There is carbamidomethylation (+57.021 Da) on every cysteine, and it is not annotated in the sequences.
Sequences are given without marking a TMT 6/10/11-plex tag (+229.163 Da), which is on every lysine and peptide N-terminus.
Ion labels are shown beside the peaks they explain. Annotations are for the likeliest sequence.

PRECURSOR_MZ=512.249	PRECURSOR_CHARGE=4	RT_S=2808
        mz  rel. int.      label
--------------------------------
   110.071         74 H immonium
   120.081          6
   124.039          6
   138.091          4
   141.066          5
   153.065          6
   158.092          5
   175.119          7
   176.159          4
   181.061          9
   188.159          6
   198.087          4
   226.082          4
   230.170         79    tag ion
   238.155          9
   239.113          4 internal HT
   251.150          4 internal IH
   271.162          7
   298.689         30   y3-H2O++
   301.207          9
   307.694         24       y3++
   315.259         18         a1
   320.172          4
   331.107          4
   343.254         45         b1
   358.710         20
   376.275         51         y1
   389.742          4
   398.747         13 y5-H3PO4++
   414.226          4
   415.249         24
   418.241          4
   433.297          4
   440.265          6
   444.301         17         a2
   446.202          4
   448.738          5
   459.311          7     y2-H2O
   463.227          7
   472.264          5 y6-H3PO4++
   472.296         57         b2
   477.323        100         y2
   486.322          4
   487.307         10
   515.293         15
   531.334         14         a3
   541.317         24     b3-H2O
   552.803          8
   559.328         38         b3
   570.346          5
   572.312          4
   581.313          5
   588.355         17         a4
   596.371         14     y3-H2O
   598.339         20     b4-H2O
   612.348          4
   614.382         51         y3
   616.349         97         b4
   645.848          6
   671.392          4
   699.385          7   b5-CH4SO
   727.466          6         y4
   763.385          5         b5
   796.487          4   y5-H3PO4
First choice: LESGM[+15.9949]QNM[+15.9949]S[+79.9663]IHTK, probability 0.99
PTMs: oxidation on M5, oxidation on M8 and phosphorylation on S9 | Elemental formula: C76[13C]8H143N20[15N]2O30PS2 | Calculated monoisotopic mass: 2044.9729 Da | Explained intensity: 77% | Backbone bonds with an ion: 9 of 12 | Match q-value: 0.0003 | Protein: Keratin, type II cytoskeletal 8 (KRT8, P05787) | Position in protein: 402-414 | Neutral mass: 2044.967 Da

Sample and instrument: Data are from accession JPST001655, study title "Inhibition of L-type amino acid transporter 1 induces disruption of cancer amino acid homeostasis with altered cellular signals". Taxon: Homo sapiens. The sample: material: biliary tract cancer cells; strain: KKU-100; time: 30 min; extract: Fe(III)-IMAC phosphopeptide enrichment. Enzymatic digestion was performed using trypsin. Spectra from Q Exactive.